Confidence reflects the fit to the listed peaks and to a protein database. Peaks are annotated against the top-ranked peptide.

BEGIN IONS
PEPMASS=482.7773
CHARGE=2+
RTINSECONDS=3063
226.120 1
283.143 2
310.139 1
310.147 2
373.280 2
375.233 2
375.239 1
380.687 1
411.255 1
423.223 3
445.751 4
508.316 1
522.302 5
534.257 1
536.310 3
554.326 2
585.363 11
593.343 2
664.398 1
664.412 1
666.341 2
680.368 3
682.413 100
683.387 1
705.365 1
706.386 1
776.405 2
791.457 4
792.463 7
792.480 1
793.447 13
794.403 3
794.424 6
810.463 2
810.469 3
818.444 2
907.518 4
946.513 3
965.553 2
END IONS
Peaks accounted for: 226.120 [int(PQ)], 283.143 [b3], 310.139 [int(PPD)], 373.280 [y3], 423.223 [int(PPDI)], 445.751 [y8-NH3++], 536.310 [int(PPDIL)], 585.363 [y5], 664.398 [y6-H2O], 682.413 [y6], 705.365 [b7], 792.463 [y7-H2O], 793.447 [y7-NH3], 810.469 [y7], 818.444 [b8], 907.518 [y8]
Candidates, best first:
- GPQPPDILK | 99%
Chemical formula: C44H73N11O13 | Calculated monoisotopic mass: 963.5389 Da | Bond coverage: 7 of 8 | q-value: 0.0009 | Protein match: Uncharacterized protein (A0A6M4B9T0) | Position in protein: 261-269 | Measured neutral mass: 963.540 Da | Order not shown by the fragments: P5-D6

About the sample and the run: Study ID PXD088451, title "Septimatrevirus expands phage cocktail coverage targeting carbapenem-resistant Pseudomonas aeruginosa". Peptides were generated by digestion with trypsin. The measurements were made on timsTOF HT.